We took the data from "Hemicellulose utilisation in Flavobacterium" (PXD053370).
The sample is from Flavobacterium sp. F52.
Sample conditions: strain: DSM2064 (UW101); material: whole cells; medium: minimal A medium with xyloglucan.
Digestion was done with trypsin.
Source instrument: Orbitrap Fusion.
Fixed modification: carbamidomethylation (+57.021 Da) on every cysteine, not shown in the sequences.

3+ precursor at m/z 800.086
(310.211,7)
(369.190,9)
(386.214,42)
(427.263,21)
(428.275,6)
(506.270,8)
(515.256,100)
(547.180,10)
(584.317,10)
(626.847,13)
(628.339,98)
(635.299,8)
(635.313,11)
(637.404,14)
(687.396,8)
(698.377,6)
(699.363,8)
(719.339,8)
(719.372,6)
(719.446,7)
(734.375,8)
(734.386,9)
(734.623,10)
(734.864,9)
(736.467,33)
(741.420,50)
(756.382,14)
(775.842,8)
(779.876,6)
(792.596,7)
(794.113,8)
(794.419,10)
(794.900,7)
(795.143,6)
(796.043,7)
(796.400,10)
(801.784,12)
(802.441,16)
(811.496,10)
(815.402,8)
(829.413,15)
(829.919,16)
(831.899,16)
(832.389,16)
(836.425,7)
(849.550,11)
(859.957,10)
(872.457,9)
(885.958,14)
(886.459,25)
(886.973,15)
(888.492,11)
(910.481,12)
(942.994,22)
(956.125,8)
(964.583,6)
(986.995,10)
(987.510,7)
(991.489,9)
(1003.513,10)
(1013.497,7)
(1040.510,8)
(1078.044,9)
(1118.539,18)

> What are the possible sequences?
* ANKLPLVIDCGVDDFLIEPNR: 99%

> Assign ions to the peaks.
310.211 PLV internal | 369.190 y3-NH3 | 386.214 y3 | 427.263 b4 | 515.256 y4 | 628.339 y5 | 637.404 b6 | 698.377 b13^2 | 719.446 b7-NH3 | 736.467 b7 | 741.420 y6 | 794.419 prec-NH3^3 | 829.413 b15^2 | 829.919 b15^2 iso1 | 831.899 y14^2 | 849.550 b8 | 885.958 b16^2 | 886.459 b16^2 iso1 | 888.492 y7 | 964.583 b9 | 1003.513 y8 | 1118.539 y9

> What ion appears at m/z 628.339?
At m/z 628.339: y5, corresponding to the last 5 residues (IEPNR), charge 1+.